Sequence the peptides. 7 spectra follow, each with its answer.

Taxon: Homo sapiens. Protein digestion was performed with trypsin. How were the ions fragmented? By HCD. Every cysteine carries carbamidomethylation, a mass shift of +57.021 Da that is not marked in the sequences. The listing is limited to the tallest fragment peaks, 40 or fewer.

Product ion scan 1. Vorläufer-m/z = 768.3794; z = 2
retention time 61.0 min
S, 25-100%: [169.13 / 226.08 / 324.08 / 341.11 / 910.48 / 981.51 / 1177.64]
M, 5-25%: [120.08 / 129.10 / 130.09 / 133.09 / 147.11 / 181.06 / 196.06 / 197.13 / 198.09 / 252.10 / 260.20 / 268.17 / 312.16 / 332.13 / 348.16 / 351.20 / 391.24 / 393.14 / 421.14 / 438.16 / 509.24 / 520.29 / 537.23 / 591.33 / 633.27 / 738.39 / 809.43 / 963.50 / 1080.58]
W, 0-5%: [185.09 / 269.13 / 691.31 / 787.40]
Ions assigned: y1 = 147.11 | y2 = 260.20 | y3 = 391.24 | y5 = 591.33 | y6 = 738.39 | y7 = 809.43 | y8 = 910.48 | y9 = 981.51 | y10 = 1080.58 | y11 = 1177.64 | y1-H2O = 129.10 | y1-NH3 = 130.09 | y9-H2O = 963.50 | b2-H2O = 226.08 | b3-H2O = 341.11 | b4-H2O = 438.16 | b5-H2O = 537.23 | int. PV-CO = 169.13 | int. PV = 197.13 | int. PVA = 268.17 | int. DPV = 312.16 | int. AEM = 332.13 | int. FAE = 348.16 | F immonium = 120.08
Peptide: [+42.0106]-SNDPVATAFAEMLK, probability 99%

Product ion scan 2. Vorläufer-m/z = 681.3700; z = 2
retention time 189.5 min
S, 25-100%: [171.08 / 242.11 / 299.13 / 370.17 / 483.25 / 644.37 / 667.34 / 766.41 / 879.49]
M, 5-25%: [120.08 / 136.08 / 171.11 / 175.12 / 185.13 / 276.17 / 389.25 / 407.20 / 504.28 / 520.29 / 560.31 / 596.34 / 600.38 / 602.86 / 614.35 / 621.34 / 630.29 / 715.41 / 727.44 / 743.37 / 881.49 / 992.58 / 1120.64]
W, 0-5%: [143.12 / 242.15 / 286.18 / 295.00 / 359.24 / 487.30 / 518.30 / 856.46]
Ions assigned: y1 = 175.12 | y2 = 276.17 | y3 = 389.25 | y4 = 504.28 | y5 = 667.34 | y6 = 766.41 | y7 = 879.49 | y8 = 992.58 | y10 = 1120.64 | b2 = 171.08 | b3 = 242.11 | b4 = 299.13 | b5 = 370.17 | b6 = 483.25 | b7 = 596.34 | int. AL = 185.13 | int. GAL = 242.15 | Y immonium = 136.08
Peptide: [+42.0106]-GAAGALLVYDITR, probability 90%

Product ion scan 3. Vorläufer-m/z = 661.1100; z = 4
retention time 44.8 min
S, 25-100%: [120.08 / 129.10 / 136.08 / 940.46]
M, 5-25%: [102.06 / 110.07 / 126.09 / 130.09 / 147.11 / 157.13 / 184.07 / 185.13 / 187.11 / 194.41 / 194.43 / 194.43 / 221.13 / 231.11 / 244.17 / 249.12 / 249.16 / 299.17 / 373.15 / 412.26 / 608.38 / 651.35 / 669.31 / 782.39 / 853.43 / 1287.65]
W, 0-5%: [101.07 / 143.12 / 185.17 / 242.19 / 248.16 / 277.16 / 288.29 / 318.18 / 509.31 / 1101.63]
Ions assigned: y1 = 147.11 | y2 = 248.16 | y5 = 669.31 | y6 = 782.39 | y7 = 853.43 | y8 = 940.46 | y11 = 1287.65 | b3 = 299.17 | b4 = 412.26 | b5 = 509.31 | b6 = 608.38 | y1-H2O = 129.10 | y1-NH3 = 130.09 | a1 = 101.07 | int. AL-CO = 157.13 | int. AL = 185.13 | int. VS = 187.11 | E immonium = 102.06 | F immonium = 120.08 | Y immonium = 136.08
Peptide: QGLLPVLESFK[+43.0058]VSFLSALEEYTK, probability 95%

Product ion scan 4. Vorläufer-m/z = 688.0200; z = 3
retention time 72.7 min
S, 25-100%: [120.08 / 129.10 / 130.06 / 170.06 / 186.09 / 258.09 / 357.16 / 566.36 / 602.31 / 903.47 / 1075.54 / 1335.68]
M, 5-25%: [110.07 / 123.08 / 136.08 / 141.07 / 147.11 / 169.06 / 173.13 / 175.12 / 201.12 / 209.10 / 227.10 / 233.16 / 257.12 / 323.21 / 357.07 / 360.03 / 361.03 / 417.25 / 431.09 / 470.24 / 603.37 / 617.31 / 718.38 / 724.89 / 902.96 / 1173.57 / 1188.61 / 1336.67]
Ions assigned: y1 = 175.12 | y4 = 417.25 | y6 = 603.37 | y7 = 718.38 | y10 = 1075.54 | y11 = 1188.61 | y12 = 1335.68 | y13++ = 724.89 | y16++ = 902.96 | y16+++ = 602.31 | b2 = 186.09 | b3 = 257.12 | b2-NH3 = 169.06 | int. PC = 258.09 | int. PCV = 357.16 | int. PCVI = 470.24 | int. PCVIF = 617.31 | F immonium = 120.08 | y16++ isotope = 903.47
Peptide: ANAPCVIFIDELDSVGGKR isolated at M+1, probability 90%

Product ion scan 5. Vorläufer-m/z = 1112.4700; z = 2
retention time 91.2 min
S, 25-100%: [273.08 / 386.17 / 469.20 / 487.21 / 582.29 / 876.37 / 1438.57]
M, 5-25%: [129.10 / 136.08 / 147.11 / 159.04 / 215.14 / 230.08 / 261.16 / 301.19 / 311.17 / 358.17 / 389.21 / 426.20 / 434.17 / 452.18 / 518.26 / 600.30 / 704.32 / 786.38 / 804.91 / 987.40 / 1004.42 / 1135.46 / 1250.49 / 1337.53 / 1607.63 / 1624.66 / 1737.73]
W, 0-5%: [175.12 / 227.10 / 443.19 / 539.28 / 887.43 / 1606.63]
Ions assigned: y1 = 147.11 | y2 = 261.16 | y3 = 389.21 | y4 = 518.26 | y6 = 704.32 | y8 = 876.37 | y9 = 1004.42 | y10 = 1135.46 | y11 = 1250.49 | y12 = 1337.53 | y13 = 1438.57 | y14 = 1624.66 | y15 = 1737.73 | b1 = 159.04 | b2 = 273.08 | b3 = 386.17 | b4 = 487.21 | b5 = 600.30 | b6 = 786.38 | b7 = 887.43 | y1-H2O = 129.10 | y9-NH3 = 987.40 | y14-H2O = 1606.63 | y14-NH3 = 1607.63 | b4-H2O = 469.20 | b5-H2O = 582.29 | a3 = 358.17 | int. LT = 215.14 | int. GDG = 230.08
Peptide: [+43.0058]-DNLTLWTSDMQGDGEEQNK, probability 99%

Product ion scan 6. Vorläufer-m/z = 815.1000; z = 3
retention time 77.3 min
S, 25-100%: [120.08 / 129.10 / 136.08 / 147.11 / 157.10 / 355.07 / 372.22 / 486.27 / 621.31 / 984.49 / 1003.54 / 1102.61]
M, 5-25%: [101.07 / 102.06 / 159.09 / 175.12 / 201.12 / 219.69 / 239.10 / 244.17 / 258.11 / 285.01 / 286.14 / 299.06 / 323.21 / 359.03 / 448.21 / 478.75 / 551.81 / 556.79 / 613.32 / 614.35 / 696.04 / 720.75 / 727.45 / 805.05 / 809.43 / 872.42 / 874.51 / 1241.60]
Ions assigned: y1 = 147.11 | y3 = 372.22 | y4 = 486.27 | y5 = 614.35 | y6 = 727.45 | y7 = 874.51 | y8 = 1003.54 | y9 = 1102.61 | y9++ = 551.81 | b2 = 157.10 | b3 = 286.14 | b9 = 984.49 | b10++ = 556.79 | b11 = 1241.60 | b11++ = 621.31 | a2 = 129.10 | int. QE = 258.11 | Q immonium = 101.07 | E immonium = 102.06 | F immonium = 120.08
Peptide: GVEEAKQELQEVVEFLKNPQK isolated at M+1, probability 90%

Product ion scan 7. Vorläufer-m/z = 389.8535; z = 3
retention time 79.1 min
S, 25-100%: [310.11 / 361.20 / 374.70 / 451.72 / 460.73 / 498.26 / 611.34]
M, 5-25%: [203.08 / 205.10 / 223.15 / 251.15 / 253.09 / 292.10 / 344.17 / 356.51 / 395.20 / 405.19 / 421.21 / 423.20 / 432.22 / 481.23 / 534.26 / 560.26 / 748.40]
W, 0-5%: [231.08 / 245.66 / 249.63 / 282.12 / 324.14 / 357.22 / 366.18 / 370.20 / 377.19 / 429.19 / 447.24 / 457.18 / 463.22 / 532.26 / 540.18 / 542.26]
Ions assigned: y2 = 361.20 | y3 = 498.26 | y3++ = 249.63 | y4 = 611.34 | y5 = 748.40 | y5++ = 374.70 | y6++ = 432.22 | y7++ = 460.73 | y8++ = 534.26 | y8+++ = 356.51 | y2-NH3 = 344.17 | y3-NH3 = 481.23 | y7-H2O++ = 451.72 | int. FG = 205.10 | int. HI-CO = 223.15 | int. HI = 251.15 | int. DH = 253.09 | int. GDH = 310.11 | int. HW = 324.14 | int. GDHI = 423.20 | int. FGDH = 457.18
Peptide: [+43.0058]-GFGDHIHWR, probability 99%